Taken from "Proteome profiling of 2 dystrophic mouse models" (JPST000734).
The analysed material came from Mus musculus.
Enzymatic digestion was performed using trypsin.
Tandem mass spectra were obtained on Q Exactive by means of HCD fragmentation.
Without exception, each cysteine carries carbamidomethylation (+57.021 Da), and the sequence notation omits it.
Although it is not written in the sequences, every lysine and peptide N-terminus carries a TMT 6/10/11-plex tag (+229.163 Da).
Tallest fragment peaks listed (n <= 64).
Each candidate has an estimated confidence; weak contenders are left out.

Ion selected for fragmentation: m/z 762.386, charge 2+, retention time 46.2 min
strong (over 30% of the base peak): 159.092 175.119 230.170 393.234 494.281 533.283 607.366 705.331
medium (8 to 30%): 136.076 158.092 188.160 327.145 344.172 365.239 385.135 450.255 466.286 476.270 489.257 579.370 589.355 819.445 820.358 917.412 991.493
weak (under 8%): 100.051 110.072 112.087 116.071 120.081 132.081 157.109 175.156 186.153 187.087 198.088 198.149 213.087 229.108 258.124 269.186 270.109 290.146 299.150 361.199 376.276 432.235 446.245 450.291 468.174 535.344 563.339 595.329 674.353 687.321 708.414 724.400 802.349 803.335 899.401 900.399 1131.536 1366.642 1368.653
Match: YTLPN[+0.9840]GDTAWR (secure, 99%)
Mods: deamidation on N5
Chemical formula: C66[13C]4H103N16[15N]O21
Share of listed intensity explained: 80%
Backbone bonds with an ion: 9 of 10
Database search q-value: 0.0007
Observed mass: 1522.757 Da
What each peak is:
175.119: y1
361.199: y2
432.235: y3
533.283: y4
705.331: y6
820.358: y7
917.412: y8
1131.536: y10
393.234: b1
494.281: b2
607.366: b3
819.445: b5
991.493: b7
157.109: y1-H2O
158.092: y1-NH3
344.172: y2-NH3
687.321: y6-H2O
802.349: y7-H2O
803.335: y7-NH3
899.401: y8-H2O
476.270: b2-H2O
589.355: b3-H2O
365.239: a1
466.286: a2
579.370: a3
213.087: int(PN[+0.9840])
258.124: int(AW)
270.109: int(PN[+0.9840]G)
385.135: int(PN[+0.9840]GD)
112.087: imm R-NH3
136.076: imm Y
159.092: imm W
230.170: cleaved tag